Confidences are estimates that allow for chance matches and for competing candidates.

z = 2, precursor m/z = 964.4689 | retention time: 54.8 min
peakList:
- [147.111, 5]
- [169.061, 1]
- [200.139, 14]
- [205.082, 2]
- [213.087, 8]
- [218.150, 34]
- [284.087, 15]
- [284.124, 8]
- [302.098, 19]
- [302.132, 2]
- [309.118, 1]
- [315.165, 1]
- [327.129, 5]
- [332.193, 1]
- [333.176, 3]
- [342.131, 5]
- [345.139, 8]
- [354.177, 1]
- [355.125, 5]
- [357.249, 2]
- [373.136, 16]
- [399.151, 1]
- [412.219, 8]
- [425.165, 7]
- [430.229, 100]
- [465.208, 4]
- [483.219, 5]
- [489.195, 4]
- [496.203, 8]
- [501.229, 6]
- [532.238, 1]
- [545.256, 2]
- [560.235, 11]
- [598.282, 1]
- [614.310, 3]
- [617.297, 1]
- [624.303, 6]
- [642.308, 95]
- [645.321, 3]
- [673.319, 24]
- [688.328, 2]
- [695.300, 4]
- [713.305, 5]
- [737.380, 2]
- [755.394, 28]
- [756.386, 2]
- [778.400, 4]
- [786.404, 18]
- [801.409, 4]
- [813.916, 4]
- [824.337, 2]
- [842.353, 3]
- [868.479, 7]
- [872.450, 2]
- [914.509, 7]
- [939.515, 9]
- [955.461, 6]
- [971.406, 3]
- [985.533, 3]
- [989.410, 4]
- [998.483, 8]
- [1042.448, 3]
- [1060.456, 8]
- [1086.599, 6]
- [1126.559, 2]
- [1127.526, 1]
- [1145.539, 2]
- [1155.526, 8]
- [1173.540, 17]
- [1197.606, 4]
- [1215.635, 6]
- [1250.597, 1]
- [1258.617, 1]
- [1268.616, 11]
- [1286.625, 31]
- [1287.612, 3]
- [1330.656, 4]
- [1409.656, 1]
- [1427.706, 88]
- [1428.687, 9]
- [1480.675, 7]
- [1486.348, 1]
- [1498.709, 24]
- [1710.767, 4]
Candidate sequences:
1. EGDAKPDEFAIIPDPDAK: very strong
Elemental formula: C85H130N20O31
Calculated mass: 1926.9211 Da
Precursor mass error: +1.1 ppm
Share of listed intensity explained: 87%
Bonds covered: 15 of 17
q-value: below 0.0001
From protein: Uncharacterized protein (SMACR_00628, A0A8S8ZR78)
Location: 77-94
Precursor neutral mass: 1926.923 Da
Order not shown by the fragments: E1-D3
Peak identities: [(147.111, "y1"), (169.061, "b2-H2O"), (200.139, "y2-H2O"), (213.087, "internal PD"), (218.150, "y2"), (284.087, "b3-H2O"), (284.124, "internal PDA"), (302.098, "b3"), (315.165, "y3-H2O"), (333.176, "y3"), (342.131, "internal PDE"), (345.139, "a4"), (355.125, "b4-H2O"), (373.136, "b4"), (399.151, "internal DPDA"), (412.219, "y4-H2O"), (425.165, "internal PDPD"), (430.229, "y4"), (483.219, "b5-H2O"), (489.195, "internal PDEF"), (496.203, "internal PDPDA"), (501.229, "b5"), (545.256, "y5"), (560.235, "internal PDEFA"), (598.282, "b6"), (624.303, "y6-H2O"), (642.308, "y6"), (673.319, "internal PDEFAI"), (695.300, "b7-H2O"), (713.305, "b7"), (737.380, "y7-H2O"), (755.394, "y7"), (778.400, "y14++"), (813.916, "y15++"), (824.337, "b8-H2O"), (842.353, "b8"), (868.479, "y8"), (939.515, "y9"), (955.461, "p-H2O++"), (971.406, "b9-H2O"), (989.410, "b9"), (1042.448, "b10-H2O"), (1060.456, "b10"), (1145.539, "a11"), (1155.526, "b11-H2O"), (1173.540, "b11"), (1197.606, "y11-H2O"), (1215.635, "y11"), (1268.616, "b12-H2O"), (1286.625, "b12"), (1330.656, "y12"), (1427.706, "y13"), (1498.709, "b14"), (1710.767, "b16")]

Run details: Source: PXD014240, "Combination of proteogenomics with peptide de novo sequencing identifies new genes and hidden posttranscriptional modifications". Source organism: Sordaria macrospora. Experimental condition: strain: R19027 (wild type); genotype: wild type; genome: PRJNA391581; material: mycelium; time: 7 days; medium: BMM liquid medium; method: trypsin digestion, pH 8. Proteins were subjected to digestion with trypsin.